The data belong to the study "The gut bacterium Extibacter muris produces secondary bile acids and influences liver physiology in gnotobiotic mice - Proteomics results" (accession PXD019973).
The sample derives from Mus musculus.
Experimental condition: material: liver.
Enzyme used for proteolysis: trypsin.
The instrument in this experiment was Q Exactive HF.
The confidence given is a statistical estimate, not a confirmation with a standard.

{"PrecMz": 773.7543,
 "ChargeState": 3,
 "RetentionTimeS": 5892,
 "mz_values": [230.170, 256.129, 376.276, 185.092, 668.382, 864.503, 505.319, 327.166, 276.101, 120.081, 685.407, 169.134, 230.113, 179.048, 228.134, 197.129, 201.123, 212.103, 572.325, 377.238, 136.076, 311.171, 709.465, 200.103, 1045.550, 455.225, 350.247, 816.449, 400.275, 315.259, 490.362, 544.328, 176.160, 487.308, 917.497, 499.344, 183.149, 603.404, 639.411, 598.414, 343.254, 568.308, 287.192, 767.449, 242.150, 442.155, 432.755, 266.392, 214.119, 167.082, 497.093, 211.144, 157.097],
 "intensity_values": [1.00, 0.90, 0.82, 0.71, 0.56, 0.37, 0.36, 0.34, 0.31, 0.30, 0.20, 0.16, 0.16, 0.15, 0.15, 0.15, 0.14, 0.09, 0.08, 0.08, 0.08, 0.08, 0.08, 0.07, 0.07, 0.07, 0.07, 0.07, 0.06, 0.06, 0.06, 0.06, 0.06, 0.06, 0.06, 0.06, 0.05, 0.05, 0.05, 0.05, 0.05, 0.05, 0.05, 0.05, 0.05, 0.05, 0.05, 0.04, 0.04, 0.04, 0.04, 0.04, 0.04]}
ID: (+42.01)-AAAAQLSLTQLSSGNPVYEK(+229.16)
Estimated confidence: near certain, 99%
Modified residues: acetylation on the N-terminus and a TMT 6/10/11-plex tag on K20
Chemical formula: C99[13C]4H168N25[15N]O34
Monoisotopic mass: 2318.2321 Da
Error: +3.9 ppm
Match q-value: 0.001
From protein: Epidermal growth factor receptor substrate 15 (Eps15, P42567)
Protein positions: 2-21
Taxon: Mus musculus
Neutral mass: 2318.241 Da
Fragment matches: 230.170 intact tag, 256.129 b3, 376.276 y1, 185.092 b2, 668.382 y3, 864.503 y5, 505.319 y2, 327.166 b4, 169.134 PV-CO internal, 230.113 TQ internal, 228.134 a3, 197.129 PV internal, 201.123 LS internal, 212.103 NP internal, 136.076 immonium Y, 311.171 NPV internal, 200.103 AQ internal, 455.225 b5, 487.308 y2-H2O, 568.308 b6, 767.449 y4, 242.150 QL internal, 432.755 y5++, 214.119 AAA internal, 167.082 b2-H2O, 157.097 a2